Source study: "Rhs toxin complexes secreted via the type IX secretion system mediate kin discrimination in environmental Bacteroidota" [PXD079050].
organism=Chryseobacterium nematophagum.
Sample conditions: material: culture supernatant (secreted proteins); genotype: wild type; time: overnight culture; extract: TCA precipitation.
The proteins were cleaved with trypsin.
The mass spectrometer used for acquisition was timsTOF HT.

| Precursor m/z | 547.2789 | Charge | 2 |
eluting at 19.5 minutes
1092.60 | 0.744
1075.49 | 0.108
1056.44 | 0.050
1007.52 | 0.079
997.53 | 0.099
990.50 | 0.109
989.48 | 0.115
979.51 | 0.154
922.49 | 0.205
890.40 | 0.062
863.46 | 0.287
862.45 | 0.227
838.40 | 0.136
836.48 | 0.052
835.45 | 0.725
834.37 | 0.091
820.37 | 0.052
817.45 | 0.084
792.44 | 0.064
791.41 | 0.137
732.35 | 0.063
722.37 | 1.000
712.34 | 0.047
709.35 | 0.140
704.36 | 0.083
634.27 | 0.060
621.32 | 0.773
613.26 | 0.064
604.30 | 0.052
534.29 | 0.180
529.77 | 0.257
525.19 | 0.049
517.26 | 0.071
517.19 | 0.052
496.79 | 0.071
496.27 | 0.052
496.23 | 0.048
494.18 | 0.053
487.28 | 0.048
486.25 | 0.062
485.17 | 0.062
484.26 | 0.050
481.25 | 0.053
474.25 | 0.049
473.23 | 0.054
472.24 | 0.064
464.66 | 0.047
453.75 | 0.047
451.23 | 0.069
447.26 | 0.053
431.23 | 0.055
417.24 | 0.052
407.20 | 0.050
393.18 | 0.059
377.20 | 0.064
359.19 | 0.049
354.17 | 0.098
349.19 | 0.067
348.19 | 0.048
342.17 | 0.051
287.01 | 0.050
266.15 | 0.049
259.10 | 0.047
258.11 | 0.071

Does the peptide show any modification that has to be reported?
Nope.

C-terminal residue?
Lysine, i.e. K.

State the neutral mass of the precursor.
With 1.00728 as the proton mass, (m/z − 1.00728) × 2 = 1092.543 Da.

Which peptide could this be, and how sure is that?
1. NGSLTSSVSNK: 0.99

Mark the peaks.
348.19,y3
447.26,y4
534.29,y5
621.32,y6
722.37,y7
835.45,y8
922.49,y9
979.51,y10
259.10,b3
517.26,y5-17
604.30,y6-17
704.36,y7-18
817.45,y8-18
481.25,y10-18^2+